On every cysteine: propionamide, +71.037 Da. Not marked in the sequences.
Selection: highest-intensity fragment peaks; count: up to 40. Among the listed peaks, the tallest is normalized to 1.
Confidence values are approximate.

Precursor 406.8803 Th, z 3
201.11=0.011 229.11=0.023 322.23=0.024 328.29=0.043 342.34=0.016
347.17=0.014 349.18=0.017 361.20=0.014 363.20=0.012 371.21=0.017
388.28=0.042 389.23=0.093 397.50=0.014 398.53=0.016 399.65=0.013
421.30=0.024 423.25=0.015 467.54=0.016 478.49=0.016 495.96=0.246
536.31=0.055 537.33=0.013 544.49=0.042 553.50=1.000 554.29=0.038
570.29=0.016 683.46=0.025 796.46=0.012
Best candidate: IDGHLFDVFR
Match confidence: high
Chemical formula: C57H83N15O15
Monoisotopic mass: 1217.6193 Da
Precursor error: -0.2 ppm
Cleavages seen: 5 of 9
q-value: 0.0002
Residues whose order the peaks leave open: G3-H4, L5-D7, F9-R10
Fragment annotation:
- y2, 322.23
- y3, 421.30
- y6, 796.46
- y8(2+), 495.96
- y9(2+), 553.50
- b2, 229.11
- y9-18(2+), 544.49

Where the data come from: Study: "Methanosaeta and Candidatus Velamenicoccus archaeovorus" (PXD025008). Experimental condition: run type: fraction series; organism: Methanosaeta and Candidatus Velamenicoccus archaeovorus (enrichment culture); material: cells; medium: methanogenic medium with limonene as carbon source; extract: 10 000 S pellet (10kS cells); fraction: gel slice 02. Proteolysis: trypsin. MS/MS on LTQ Orbitrap Velos, fragmentation by CID. Fragments were measured at unit resolution, so match them within 0.5 m/z.